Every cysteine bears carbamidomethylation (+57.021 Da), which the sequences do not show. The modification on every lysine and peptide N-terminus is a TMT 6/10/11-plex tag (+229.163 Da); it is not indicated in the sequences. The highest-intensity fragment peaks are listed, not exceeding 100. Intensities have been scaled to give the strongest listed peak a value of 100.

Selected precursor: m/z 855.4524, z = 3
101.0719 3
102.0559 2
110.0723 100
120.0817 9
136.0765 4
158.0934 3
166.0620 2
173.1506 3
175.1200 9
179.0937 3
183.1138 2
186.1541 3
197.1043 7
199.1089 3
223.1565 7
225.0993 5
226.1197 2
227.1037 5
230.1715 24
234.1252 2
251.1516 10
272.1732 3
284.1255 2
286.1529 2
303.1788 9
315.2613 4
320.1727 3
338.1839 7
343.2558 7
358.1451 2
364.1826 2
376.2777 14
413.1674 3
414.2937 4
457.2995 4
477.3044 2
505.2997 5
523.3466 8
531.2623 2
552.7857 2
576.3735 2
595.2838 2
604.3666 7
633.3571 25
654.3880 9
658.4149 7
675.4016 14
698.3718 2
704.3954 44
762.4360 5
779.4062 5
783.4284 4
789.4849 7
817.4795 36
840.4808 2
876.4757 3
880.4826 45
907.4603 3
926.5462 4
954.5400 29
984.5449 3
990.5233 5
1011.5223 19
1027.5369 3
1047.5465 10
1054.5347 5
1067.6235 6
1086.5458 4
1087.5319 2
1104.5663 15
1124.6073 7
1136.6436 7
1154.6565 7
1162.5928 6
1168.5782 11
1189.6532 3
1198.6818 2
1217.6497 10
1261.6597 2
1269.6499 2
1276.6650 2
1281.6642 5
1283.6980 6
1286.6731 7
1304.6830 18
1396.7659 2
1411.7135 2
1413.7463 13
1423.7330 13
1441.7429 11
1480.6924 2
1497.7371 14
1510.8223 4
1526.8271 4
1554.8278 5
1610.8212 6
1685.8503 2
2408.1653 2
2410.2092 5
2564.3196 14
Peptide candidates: {"AGFQAIHLSEINFQALYEQR": "very high"}
Modifications: only the fixed ones; Elemental formula: C114[13C]4H179N30[15N]O33; Monoisotopic mass: 2563.3386 Da; Precursor error: -1.3 ppm; Protein match: Protein-export protein SecB (secB, Q0KET5); Position in protein: 125-144; Protein's organism: Cupriavidus necator
What each peak is:
- y1, 175.12
- y2, 303.18
- y4, 595.28
- y6, 779.41
- y7, 907.46
- y8, 1054.53
- y9, 1168.58
- y10, 1281.66
- y12, 1497.74
- y13, 1610.82
- b3, 505.30
- b4, 633.36
- b5, 704.40
- b6, 817.48
- b7, 954.54
- b8, 1067.62
- b9, 1154.66
- b10, 1283.70
- b12, 1510.82
- y1-NH3, 158.09
- y2-NH3, 286.15
- b9-H2O, 1136.64
- a3, 477.30
- a6, 789.48
- a7, 926.55
- internal-IH-CO, 223.16
- internal-IH, 251.15
- internal-HLS-H2O, 320.17
- internal-HLS, 338.18
- imm(Q), 101.07
- imm(E), 102.06
- imm(H), 110.07
- imm(F), 120.08
- imm(Y), 136.08
- cleaved tag, 230.17

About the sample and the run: The biological material was derived from Cupriavidus necator H16. Conditions of this sample: strain: H16; material: cells. Cleaved with trypsin. Measurements were performed with Q Exactive as the instrument. Fragment peaks have been charge-reduced to 1+ wherever their charge could be determined.